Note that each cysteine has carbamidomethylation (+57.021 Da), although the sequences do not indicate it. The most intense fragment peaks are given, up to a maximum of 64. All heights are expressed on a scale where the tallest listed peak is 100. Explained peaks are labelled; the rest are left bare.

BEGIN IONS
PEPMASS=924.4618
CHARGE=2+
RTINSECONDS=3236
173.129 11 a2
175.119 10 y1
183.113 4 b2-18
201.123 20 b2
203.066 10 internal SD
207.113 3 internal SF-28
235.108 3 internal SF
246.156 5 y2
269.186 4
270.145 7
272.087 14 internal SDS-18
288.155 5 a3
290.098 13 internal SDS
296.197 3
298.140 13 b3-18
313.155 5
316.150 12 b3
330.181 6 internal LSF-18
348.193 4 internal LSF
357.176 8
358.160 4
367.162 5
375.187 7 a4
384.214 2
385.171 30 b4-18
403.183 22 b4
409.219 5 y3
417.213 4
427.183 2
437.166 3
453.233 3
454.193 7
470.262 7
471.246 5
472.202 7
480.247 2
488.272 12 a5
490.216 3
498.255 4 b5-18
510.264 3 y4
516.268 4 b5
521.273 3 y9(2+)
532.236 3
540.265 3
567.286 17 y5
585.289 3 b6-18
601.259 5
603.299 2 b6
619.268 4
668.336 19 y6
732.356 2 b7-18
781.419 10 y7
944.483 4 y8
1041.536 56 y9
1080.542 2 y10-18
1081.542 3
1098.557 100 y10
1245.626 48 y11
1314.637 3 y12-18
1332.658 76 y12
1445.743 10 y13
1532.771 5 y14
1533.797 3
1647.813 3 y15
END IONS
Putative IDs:
1) LSDSLSFGPYLTGTYAR | 99%
PTMs: none
Explained intensity: 85%
Cleavages seen: 15 of 16
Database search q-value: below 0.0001
Protein match: Outer membrane protein beta-barrel domain-containing protein (MXAN_5491, Q1D139)
Residues: 191-207
Protein's organism: Myxococcus xanthus
Precursor neutral mass: 1846.909 Da
Order taken from the database: L1-S2

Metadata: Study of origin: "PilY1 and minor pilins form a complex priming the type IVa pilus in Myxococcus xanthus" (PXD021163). Sampled organism(s): Myxococcus xanthus DK 1622. The sample: strain: DK1622 derivative. Digestion: trypsin. Data acquired on Q Exactive.